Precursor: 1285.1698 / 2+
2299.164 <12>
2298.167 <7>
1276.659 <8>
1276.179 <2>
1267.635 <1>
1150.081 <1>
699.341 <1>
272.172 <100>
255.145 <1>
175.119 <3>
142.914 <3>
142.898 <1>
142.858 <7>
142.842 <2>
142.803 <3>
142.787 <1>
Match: IAGLFSGRGYNIHSLNVAPSQDPR [low, 60%]
Observed mass: 2568.325 Da
Ions assigned:
2299.164 <12> <b22 M+1>
2298.167 <7> <b22>
1276.659 <8> <precursor-NH3 2+>
1276.179 <2> <precursor-H2O 2+>
1267.635 <1> <unassigned>
1150.081 <1> <unassigned>
699.341 <1> <y6>
272.172 <100> <y2>
255.145 <1> <y2-NH3>
175.119 <3> <y1>
142.914 <3> <unassigned>
142.898 <1> <unassigned>
142.858 <7> <unassigned>
142.842 <2> <unassigned>
142.803 <3> <unassigned>
142.787 <1> <unassigned>

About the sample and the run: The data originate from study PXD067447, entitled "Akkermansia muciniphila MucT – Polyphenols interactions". The sample was obtained from Akkermansia muciniphila ATCC BAA-835. Digestion was done with trypsin. Note that the data were acquired on Orbitrap Exploris 480 with HCD fragmentation.